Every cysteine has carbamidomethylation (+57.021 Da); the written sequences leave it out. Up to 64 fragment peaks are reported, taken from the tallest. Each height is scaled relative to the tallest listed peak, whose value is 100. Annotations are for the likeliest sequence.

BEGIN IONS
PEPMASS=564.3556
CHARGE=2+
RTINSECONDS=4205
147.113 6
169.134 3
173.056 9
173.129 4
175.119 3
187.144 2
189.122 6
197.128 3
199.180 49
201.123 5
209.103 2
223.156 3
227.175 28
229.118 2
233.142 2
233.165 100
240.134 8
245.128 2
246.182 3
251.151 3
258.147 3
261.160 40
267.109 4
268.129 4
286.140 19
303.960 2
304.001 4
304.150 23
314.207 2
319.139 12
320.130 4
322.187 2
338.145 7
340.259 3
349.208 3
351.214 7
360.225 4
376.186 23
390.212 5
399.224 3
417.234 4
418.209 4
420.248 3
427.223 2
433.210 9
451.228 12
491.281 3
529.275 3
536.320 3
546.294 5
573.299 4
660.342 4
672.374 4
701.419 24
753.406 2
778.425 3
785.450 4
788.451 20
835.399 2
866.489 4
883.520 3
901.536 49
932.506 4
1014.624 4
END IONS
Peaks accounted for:
y9 901.54
a2 199.18
b2 227.18
y7 701.42
y8 788.45
y7²⁺ 351.21
y1 147.11
y10 1014.62
y5 491.28
y3 349.21
y9-H2O 883.52
y4 420.25
b3 340.26
ILS internal 314.21
Possible peptides:
  IILSPLAATTK (99%)
Mods: none; Formula: C52H94N12O15; Calculated mass: 1126.6962 Da; Bond coverage: 8 of 10; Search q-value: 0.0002; Neutral mass: 1126.697 Da

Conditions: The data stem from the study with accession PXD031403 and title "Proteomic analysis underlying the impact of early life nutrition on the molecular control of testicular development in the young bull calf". organism=Bos taurus. Sample conditions: material: testes parenchyma. Peptides were generated by digestion with trypsin. Instrument: Q Exactive (fragmentation by HCD).